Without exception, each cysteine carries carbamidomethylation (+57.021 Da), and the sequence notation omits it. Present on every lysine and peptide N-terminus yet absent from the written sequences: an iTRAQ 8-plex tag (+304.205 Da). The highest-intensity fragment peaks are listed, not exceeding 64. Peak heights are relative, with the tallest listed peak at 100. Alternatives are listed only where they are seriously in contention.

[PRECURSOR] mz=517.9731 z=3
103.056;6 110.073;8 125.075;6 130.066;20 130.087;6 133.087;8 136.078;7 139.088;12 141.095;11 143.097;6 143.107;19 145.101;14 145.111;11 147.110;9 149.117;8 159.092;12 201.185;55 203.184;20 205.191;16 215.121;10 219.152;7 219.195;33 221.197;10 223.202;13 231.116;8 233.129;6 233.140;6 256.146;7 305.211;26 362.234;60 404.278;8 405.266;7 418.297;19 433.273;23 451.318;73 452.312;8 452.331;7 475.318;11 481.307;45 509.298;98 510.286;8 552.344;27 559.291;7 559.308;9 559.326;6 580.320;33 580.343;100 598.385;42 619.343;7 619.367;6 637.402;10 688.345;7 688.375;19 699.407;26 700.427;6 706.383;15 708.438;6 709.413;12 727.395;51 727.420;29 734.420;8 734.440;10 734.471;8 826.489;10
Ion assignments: 305.211 = whole tag | 362.234 = b1 | 451.318 = y1 | 481.307 = a2 | 509.298 = b2 | 552.344 = a3 | 580.343 = b3 | 598.385 = y2 | 708.438 = y3-H2O | 709.413 = y3-NH3 | 727.420 = b4 | 826.489 = b5
Potential peptides: {"GFAFVQFK": 0.99}
Chemical formula: C62[13C]14H114N16[15N]2O16; Calculated monoisotopic mass: 1550.9071 Da; Precursor error: -6.2 ppm; Protein match: RRM domain-containing protein (RBM28, A0ABI7WT64); Organism: Felis catus; Order taken from the database: none

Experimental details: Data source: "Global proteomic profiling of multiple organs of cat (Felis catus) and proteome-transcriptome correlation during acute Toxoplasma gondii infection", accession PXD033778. The origin of the sample is Felis catus. Sample conditions: time: 7 days post-infection. The protease used was trypsin. Tandem mass spectra were obtained on TripleTOF 5600.